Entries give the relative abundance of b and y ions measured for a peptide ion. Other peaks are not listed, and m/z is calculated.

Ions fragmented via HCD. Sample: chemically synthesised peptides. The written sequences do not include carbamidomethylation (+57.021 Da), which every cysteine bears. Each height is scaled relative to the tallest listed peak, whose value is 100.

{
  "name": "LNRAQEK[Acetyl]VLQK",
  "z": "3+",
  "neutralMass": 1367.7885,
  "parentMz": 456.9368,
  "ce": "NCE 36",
  "mz": [147.1128, 228.1343, 244.1656, 275.1714, 384.2354, 388.2554, 455.2725, 487.3239, 583.3311, 628.3595, 657.4294, 712.3737, 786.4720, 882.4792, 981.5476],
  "intensity": [100, 13, 29, 73, 44, 93, 27, 63, 37, 75, 38, 85, 10, 39, 48],
  "label": ["y1", "b2", "y4²⁺", "y2", "b3", "y3", "b4", "y4", "b5", "y10²⁺", "y5", "b6", "y6", "b7", "b8"]
}

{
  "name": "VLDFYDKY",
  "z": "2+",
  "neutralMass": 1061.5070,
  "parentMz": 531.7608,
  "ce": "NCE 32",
  "mz": [182.0812, 213.1598, 310.1761, 328.1867, 425.2031, 588.2664, 735.3348, 850.3618, 963.4458],
  "intensity": [10, 47, 62, 28, 47, 35, 37, 100, 35],
  "label": ["y1", "b2", "y2", "b3", "y3", "y4", "y5", "y6", "y7"]
}

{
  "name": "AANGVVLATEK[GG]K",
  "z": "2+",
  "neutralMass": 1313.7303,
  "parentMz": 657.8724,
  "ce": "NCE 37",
  "mz": [143.0815, 147.1128, 257.1244, 314.1459, 389.2507, 413.2143, 512.2827, 518.2933, 619.3409, 690.3781, 803.4622, 902.5306, 1001.5990, 1058.6205],
  "intensity": [20, 14, 10, 54, 100, 9, 5, 24, 51, 71, 86, 97, 12, 15],
  "label": ["b2", "y1", "b3", "b4", "y2", "b5", "b6", "y3", "y4", "y5", "y6", "y7", "y8", "y9"]
}

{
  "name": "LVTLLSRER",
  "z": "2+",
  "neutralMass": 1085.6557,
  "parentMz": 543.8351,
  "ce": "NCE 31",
  "mz": [175.1190, 213.1598, 304.1616, 314.2074, 387.2350, 427.2915, 437.7589, 487.2931, 547.2947, 660.3787, 773.4628, 783.5087, 874.5105, 912.5513],
  "intensity": [100, 66, 17, 42, 24, 10, 89, 46, 30, 34, 17, 7, 83, 58],
  "label": ["y1", "b2", "y2", "b3", "y6²⁺", "b4", "y7²⁺", "y8²⁺", "y4", "y5", "y6", "b7", "y7", "b8"]
}

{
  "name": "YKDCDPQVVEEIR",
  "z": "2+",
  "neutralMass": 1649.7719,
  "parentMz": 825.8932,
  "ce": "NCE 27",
  "mz": [175.1190, 288.2030, 292.1656, 390.1551, 407.1925, 417.2456, 546.2882, 567.2231, 645.3566, 682.2501, 744.3616, 969.5364, 1006.4299, 1084.5634, 1244.5940, 1359.6208, 1363.5835],
  "intensity": [8, 11, 22, 3, 13, 4, 10, 6, 16, 59, 21, 100, 7, 14, 16, 45, 6],
  "label": ["y1", "y2", "b2", "b6²⁺", "b3", "y3", "y4", "b4", "y5", "b5", "y12²⁺", "y8", "b8", "y9", "y10", "y11", "b11"]
}

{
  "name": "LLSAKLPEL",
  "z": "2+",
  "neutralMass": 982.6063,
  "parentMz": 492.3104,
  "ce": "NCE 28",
  "mz": [132.1019, 227.1754, 314.2074, 358.1973, 426.7631, 435.7684, 471.2813, 513.3395, 599.3763, 626.4236, 670.4134, 757.4454, 852.5189, 870.5295],
  "intensity": [19, 42, 3, 39, 4, 2, 14, 11, 8, 5, 10, 100, 9, 12],
  "label": ["y1", "b2", "b3", "y3", "b8²⁺", "y8²⁺", "y4", "b5", "y5", "b6", "y6", "y7", "b8", "y8"]
}

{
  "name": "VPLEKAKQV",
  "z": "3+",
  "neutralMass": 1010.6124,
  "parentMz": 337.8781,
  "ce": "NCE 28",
  "mz": [118.0863, 197.1284, 246.1448, 284.1787, 287.1896, 351.7109, 374.2398, 408.2529, 445.2769, 447.7740, 456.7793, 573.3719, 702.4145, 815.4985],
  "intensity": [9, 4, 13, 2, 2, 3, 17, 30, 18, 9, 100, 29, 48, 32],
  "label": ["y1", "b2", "y2", "b5²⁺", "y5²⁺", "y6²⁺", "y3", "y7²⁺", "y4", "b8²⁺", "y8²⁺", "y5", "y6", "y7"]
}

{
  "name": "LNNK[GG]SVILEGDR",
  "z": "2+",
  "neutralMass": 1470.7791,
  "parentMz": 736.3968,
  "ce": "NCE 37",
  "mz": [175.1190, 228.1343, 290.1459, 342.1772, 347.1674, 476.2100, 565.8118, 584.3151, 589.2940, 622.8333, 702.3781, 770.4155, 801.4465, 888.4785, 1130.6165, 1244.6593, 1358.7023],
  "intensity": [25, 11, 2, 3, 25, 20, 2, 3, 41, 2, 53, 2, 37, 100, 17, 10, 2],
  "label": ["y1", "b2", "y2", "b3", "y3", "y4", "y9²⁺", "b4", "y5", "y10²⁺", "y6", "b6", "y7", "y8", "y9", "y10", "y11"]
}

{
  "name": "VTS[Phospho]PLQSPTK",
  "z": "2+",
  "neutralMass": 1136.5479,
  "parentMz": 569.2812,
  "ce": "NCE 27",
  "mz": [147.1128, 201.1234, 248.1605, 345.2133, 368.1217, 385.7240, 432.2453, 469.2231, 519.7470, 560.3038, 578.2585, 673.3879, 706.3171, 770.4407, 937.4390, 1038.4867],
  "intensity": [8, 34, 3, 17, 23, 28, 48, 3, 33, 49, 4, 17, 3, 100, 55, 16],
  "label": ["y1", "b2", "y2", "y3", "b3", "y7²⁺", "y4", "y8²⁺", "y9²⁺", "y5", "b5", "y6", "b6", "y7", "y8", "y9"]
}

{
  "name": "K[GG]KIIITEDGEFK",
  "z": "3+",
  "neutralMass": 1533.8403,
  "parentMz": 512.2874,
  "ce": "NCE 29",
  "mz": [147.1128, 294.1812, 298.1397, 299.2078, 371.2401, 406.2737, 413.1849, 480.2453, 484.3242, 595.2722, 597.4083, 621.3405, 646.8585, 710.4923, 724.3148, 825.3625, 938.4465, 1051.5306],
  "intensity": [18, 30, 3, 6, 8, 3, 9, 30, 24, 49, 74, 10, 4, 17, 53, 100, 17, 6],
  "label": ["y1", "y2", "y5²⁺", "b4²⁺", "b2", "b6²⁺", "y7²⁺", "y4", "b3", "y5", "b4", "b10²⁺", "y11²⁺", "b5", "y6", "y7", "y8", "y9"]
}

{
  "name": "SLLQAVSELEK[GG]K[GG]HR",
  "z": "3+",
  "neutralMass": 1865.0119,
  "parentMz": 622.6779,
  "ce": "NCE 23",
  "mz": [175.1190, 201.1234, 314.2074, 442.2660, 513.3031, 519.7938, 584.3151, 612.3715, 627.8311, 677.3653, 712.8839, 776.9131, 833.4552],
  "intensity": [1, 33, 13, 5, 4, 1, 3, 1, 14, 29, 69, 87, 100],
  "label": ["y1", "b2", "b3", "b4", "b5", "y6²⁺", "y7²⁺", "b6", "y8²⁺", "y9²⁺", "y10²⁺", "y11²⁺", "y12²⁺"]
}

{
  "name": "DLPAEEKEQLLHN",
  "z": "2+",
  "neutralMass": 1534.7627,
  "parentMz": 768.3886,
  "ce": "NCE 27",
  "mz": [229.1183, 270.1197, 326.1711, 383.2037, 654.3331, 702.3619, 710.8752, 753.3890, 881.4839, 1010.5266, 1139.5691, 1266.6576, 1307.6591],
  "intensity": [4, 16, 2, 4, 100, 14, 12, 4, 4, 4, 2, 4, 2],
  "label": ["b2", "y2", "b3", "y3", "y11²⁺", "b12²⁺", "y12²⁺", "y6", "y7", "y8", "y9", "b11", "y11"]
}